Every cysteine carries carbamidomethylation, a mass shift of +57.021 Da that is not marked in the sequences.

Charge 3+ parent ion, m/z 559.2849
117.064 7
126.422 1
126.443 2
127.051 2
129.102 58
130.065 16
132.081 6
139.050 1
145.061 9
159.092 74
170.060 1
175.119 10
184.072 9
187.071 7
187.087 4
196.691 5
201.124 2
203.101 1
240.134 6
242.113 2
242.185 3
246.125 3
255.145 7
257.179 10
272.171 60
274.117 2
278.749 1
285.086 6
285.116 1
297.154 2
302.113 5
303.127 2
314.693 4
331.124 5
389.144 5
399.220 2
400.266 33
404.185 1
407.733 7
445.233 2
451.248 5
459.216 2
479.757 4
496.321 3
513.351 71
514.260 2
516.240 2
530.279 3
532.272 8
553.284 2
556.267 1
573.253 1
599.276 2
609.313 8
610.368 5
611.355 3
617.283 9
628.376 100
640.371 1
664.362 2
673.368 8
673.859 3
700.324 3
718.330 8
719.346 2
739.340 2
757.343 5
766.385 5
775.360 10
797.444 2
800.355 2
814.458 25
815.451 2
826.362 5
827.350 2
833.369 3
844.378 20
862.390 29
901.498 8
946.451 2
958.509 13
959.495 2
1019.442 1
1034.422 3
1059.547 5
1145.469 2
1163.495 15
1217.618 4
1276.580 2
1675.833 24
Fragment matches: {"117.064": "a2", "127.051": "b2-H2O", "145.061": "b2", "159.092": "immonium W", "175.119": "y1", "184.072": "b3-H2O", "187.071": "int GE", "203.101": "int TT", "242.185": "int LK", "246.125": "int SW-CO", "255.145": "y2-NH3", "257.179": "y4 2+", "272.171": "y2", "274.117": "int SW", "302.113": "int WD", "314.693": "y5 2+", "331.124": "b4", "389.144": "int SWD", "399.220": "y6-NH3 2+", "400.266": "y3", "407.733": "y6 2+", "451.248": "y7 2+", "459.216": "b5", "479.757": "y8 2+", "496.321": "y4-NH3", "513.351": "y4", "516.240": "b6", "530.279": "y9 2+", "553.284": "prec-H2O 3+", "573.253": "b12-H2O 2+", "599.276": "b7-H2O", "609.313": "y11 2+", "610.368": "y5-H2O", "611.355": "y5-NH3", "617.283": "b7", "628.376": "y5", "664.362": "y12-H2O 2+", "673.368": "y12 2+", "700.324": "b8-H2O", "718.330": "b8", "757.343": "b9-H2O", "766.385": "y14 2+", "775.360": "b9", "814.458": "y6", "844.378": "b10-H2O", "862.390": "b10", "901.498": "y7", "958.509": "y8", "1059.547": "y9", "1145.469": "b12-H2O", "1163.495": "b12", "1217.618": "y11", "1276.580": "b13", "1675.833": "prec"}
Leading candidate: GSGEKGTTGSWDLKPR
Est. probability: 0.99
Competing matches: none
Mods: none | Chemical formula: C71H114N22O25 | Monoisotopic mass: 1674.8325 Da | Mass error: +0.2 ppm | Intensity explained: 81% | Bond coverage: 13 of 15 | Protein match: Trehalose-6-phosphate phosphatase (SMACR_07606, A0A8S9A197) | Protein positions: 173-188 | Precursor neutral mass: 1674.833 Da | Residues the ladder does not order: G1-S2, G3-E4

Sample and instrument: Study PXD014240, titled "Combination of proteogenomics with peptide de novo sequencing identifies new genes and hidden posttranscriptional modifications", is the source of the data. Organism of origin: Sordaria macrospora. Sample conditions: strain: R19027 (wild type); genotype: wild type; genome: PRJNA391581; material: mycelium; time: 7 days; medium: BMM liquid medium; method: trypsin digestion, pH 8. The proteins underwent trypsin digestion.